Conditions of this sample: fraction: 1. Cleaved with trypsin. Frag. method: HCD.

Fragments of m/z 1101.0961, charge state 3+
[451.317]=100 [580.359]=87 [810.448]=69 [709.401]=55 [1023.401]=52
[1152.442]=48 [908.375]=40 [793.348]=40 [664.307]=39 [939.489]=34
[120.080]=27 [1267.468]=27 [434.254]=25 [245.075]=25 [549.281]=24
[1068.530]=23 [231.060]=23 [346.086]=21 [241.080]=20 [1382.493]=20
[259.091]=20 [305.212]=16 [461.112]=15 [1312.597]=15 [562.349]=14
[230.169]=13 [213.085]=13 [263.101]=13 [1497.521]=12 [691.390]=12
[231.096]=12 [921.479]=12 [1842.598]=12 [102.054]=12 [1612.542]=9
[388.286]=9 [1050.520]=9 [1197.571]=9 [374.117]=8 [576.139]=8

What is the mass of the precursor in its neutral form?
3300.266 Da, calculated as (m/z − 1.00728) × 3.

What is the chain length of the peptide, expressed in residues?
22 residues.

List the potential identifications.
(+304.21)-EDDEDDEDDDDDDFDEEETEEK(+304.21) - 0.99

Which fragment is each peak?
102.054 → imm E
120.080 → imm F
213.085 → ET-H2O internal
231.060 → DD internal
231.096 → ET internal
241.080 → EE-H2O internal
245.075 → DE internal
259.091 → EE internal
263.101 → DF internal
305.212 → intact tag
346.086 → DDD internal
374.117 → DEE internal
434.254 → b1
451.317 → y1
461.112 → DDDD internal
549.281 → b2
562.349 → y2-H2O
580.359 → y2
664.307 → b3
691.390 → y3-H2O
709.401 → y3
793.348 → b4
810.448 → y4
908.375 → b5
921.479 → y5-H2O
939.489 → y5
1023.401 → b6
1050.520 → y6-H2O
1068.530 → y6
1152.442 → b7
1197.571 → y7
1267.468 → b8
1312.597 → y8
1382.493 → b9
1497.521 → b10
1612.542 → b11
1842.598 → b13

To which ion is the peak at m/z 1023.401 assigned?
That's b6 at m/z 1023.401, in other words the first 6 residues (EDDEDD), charge 1+.

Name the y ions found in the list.
y1, y2, y3, y4, y5, y6, y7 and y8.